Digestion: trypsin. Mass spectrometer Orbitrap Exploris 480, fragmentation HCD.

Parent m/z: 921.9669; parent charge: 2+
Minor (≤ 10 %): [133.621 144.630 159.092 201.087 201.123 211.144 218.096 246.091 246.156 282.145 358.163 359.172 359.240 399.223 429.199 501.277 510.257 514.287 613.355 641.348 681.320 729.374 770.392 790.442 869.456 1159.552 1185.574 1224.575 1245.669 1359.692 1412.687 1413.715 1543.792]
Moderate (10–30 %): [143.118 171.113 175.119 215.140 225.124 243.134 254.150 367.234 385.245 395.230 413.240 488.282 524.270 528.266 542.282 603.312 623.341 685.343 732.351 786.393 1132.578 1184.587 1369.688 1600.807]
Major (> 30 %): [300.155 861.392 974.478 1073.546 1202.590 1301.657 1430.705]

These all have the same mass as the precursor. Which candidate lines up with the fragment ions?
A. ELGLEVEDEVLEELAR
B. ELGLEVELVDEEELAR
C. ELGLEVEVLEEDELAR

Result: C, ELGLEVEVLEEDELAR. The number of matched b and y ions is 16 for A, 17 for B and 21 for C.

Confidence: secure
Explained peaks: 143.118 internal LG-CO, 171.113 internal LG, 175.119 y1, 215.140 a2, 225.124 b2-H2O, 243.134 b2, 246.156 y2, 282.145 b3-H2O, 300.155 b3, 358.163 internal EVE, 359.240 y3, 385.245 a4, 395.230 b4-H2O, 399.223 internal GLEV, 413.240 b4, 429.199 internal DELA, 488.282 y4, 514.287 a5, 524.270 b5-H2O, 528.266 y9-H2O++, 542.282 b5, 603.312 y5, 613.355 a6, 623.341 b6-H2O, 641.348 b6, 732.351 y6, 770.392 b7, 861.392 y7, 869.456 b8, 974.478 y8, 1073.546 y9, 1184.587 y10-H2O, 1202.590 y10, 1301.657 y11, 1412.687 y12-H2O, 1430.705 y12, 1543.792 y13, 1600.807 y14